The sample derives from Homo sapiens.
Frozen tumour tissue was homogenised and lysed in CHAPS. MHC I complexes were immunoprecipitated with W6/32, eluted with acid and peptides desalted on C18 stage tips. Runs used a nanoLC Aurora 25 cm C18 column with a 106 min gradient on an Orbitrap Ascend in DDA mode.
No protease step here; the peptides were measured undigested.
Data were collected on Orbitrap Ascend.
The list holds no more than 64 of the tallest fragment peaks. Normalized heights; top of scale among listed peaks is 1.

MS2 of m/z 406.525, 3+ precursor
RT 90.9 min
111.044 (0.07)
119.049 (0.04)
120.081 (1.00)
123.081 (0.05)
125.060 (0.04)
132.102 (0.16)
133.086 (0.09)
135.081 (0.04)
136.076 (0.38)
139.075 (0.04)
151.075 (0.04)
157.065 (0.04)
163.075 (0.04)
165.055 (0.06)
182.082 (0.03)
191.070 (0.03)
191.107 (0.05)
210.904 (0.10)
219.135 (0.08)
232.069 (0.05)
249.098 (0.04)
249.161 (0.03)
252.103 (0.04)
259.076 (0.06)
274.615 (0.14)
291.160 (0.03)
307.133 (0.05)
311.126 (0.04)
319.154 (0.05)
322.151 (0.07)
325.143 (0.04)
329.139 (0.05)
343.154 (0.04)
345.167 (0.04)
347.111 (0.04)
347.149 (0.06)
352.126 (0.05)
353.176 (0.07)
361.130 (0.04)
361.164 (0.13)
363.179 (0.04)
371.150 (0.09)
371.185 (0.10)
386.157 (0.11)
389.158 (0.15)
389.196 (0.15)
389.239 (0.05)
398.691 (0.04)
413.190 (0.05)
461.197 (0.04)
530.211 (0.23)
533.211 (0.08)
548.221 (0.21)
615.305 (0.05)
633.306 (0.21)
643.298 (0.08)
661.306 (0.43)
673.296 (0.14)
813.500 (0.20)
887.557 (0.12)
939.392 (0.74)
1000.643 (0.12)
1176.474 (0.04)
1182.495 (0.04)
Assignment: HEHGSLYDFL
ID confidence: firm, 99%
Mods: none
Elemental formula: C56H76N14O17
Backbone bonds with an ion: 4 of 9
From protein: Activin receptor type-1-like (ACVRL1, P37023)
Residues: 280-289
Residues the ladder does not order: H1-S5, Y7-D8
Peaks accounted for: [(120.08, "imm F"), (132.10, "y1"), (136.08, "imm Y"), (249.10, "b2-H2O"), (274.62, "b5(2+)"), (322.15, "b6-H2O(2+)"), (386.16, "b3-H2O"), (530.21, "b5-H2O"), (548.22, "b5"), (633.31, "a6"), (643.30, "b6-H2O"), (661.31, "b6"), (939.39, "b8")]